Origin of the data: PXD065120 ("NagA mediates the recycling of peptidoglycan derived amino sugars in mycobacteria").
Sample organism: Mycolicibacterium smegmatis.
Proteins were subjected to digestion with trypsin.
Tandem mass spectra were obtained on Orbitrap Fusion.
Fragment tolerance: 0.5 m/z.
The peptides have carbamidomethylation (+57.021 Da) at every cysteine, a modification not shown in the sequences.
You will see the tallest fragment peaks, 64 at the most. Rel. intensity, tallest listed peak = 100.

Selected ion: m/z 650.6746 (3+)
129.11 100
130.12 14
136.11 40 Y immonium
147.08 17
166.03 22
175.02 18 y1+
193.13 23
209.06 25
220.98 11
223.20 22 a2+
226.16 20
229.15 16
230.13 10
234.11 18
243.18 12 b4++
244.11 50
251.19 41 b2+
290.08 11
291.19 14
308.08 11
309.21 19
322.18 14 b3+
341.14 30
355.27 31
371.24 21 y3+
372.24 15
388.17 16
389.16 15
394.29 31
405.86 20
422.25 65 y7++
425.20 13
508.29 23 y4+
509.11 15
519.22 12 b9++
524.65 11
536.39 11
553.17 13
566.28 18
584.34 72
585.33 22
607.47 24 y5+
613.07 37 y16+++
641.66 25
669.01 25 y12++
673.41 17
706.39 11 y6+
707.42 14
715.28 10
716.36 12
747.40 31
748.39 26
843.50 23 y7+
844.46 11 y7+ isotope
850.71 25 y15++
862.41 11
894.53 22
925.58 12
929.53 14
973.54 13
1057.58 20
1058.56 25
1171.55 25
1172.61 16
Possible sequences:
* IHAYEGHDLAHVVHPVR - 99%
Monoisotopic mass: 1949.0020 Da | Precursor error: -0.0 ppm | Share of listed intensity explained: 30% | Bond coverage: 12 of 16 | Order not fixed by the main ion series: G6-L9, P15-V16